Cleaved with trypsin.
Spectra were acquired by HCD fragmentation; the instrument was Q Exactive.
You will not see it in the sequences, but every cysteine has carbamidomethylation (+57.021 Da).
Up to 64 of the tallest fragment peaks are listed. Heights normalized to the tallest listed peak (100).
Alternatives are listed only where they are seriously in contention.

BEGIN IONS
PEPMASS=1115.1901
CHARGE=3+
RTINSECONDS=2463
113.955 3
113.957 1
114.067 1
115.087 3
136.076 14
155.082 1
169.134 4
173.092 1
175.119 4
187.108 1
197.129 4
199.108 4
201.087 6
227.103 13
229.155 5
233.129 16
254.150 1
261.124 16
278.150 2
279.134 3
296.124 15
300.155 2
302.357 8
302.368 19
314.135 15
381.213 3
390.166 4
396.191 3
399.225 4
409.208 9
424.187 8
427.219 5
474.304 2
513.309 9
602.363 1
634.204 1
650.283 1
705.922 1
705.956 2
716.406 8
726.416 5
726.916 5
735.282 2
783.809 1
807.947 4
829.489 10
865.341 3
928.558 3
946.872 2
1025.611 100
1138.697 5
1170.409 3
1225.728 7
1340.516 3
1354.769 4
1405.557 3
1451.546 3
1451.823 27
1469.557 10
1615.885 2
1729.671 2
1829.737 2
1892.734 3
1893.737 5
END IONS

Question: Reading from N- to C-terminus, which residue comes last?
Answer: R = arginine.

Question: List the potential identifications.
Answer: EAVSM[Oxidation]TM[Oxidation]EHEYEPYYPESLPVINQSLVR
Probability: 0.99

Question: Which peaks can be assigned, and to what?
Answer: {"y1": 175.12, "y4": 474.30, "y5": 602.36, "y6": 716.41, "y7": 829.49, "y8": 928.56, "y9": 1025.61, "y9^2+": 513.31, "y10": 1138.70, "y11": 1225.73, "y12": 1354.77, "y13": 1451.82, "y13^2+": 726.42, "y14^2+": 807.95, "b2": 201.09, "b3": 300.16, "b11": 1340.52, "b12": 1469.56, "b12^2+": 735.28, "b13^2+": 783.81, "b14": 1729.67, "b14^2+": 865.34, "b15": 1892.73, "b15^2+": 946.87, "b12-CH4SO": 1405.56, "b12-H2O": 1451.55, "a2": 173.09, "internal PV-CO": 169.13, "internal VS": 187.11, "internal PV": 197.13, "internal EP-CO": 199.11, "internal EP": 227.10, "internal PY-CO": 233.13, "internal PY": 261.12, "internal PES-H2O": 296.12, "internal PES": 314.14, "internal YEP": 390.17, "internal PYY": 424.19, "internal PESL": 427.22, "internal PYYPE": 650.28, "imm. Y": 136.08, "y13^2+ M+1": 726.92, "b15 M+1": 1893.74}